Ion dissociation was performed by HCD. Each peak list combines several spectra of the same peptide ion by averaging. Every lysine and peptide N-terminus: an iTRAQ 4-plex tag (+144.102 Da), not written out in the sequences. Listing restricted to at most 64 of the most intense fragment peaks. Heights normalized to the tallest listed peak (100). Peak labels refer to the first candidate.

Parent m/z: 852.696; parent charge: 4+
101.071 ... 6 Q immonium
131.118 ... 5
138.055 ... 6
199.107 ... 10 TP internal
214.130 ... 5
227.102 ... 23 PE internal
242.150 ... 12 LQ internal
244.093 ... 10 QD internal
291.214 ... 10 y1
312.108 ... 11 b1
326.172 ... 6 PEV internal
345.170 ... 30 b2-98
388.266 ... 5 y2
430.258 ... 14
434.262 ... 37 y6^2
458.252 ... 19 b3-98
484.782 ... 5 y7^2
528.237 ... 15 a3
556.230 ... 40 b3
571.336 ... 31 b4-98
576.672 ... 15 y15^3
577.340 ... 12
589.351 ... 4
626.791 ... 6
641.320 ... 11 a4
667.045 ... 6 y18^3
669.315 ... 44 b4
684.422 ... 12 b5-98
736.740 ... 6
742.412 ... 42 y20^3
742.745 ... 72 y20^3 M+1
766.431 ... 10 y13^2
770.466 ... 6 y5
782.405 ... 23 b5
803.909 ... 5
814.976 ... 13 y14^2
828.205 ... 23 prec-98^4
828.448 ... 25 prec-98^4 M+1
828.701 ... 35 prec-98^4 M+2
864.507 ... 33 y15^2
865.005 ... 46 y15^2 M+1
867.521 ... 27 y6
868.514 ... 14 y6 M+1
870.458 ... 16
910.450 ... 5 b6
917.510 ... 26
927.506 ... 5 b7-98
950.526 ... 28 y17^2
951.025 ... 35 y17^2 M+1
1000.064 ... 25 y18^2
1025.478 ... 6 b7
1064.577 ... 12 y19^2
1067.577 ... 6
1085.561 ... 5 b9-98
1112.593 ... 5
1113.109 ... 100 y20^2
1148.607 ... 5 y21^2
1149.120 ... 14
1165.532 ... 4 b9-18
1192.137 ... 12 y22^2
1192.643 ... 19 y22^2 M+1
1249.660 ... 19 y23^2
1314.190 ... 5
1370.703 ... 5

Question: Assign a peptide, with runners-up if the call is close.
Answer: S(+79.97)MIILQDSAPEVGDVPRPAPAATPPERPK
Probability correct: 0.99

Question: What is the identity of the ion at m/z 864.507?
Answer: The signal at m/z 864.507 is annotated y15^2: the last 15 residues (VPRPAPAATPPERPK), charge 2+.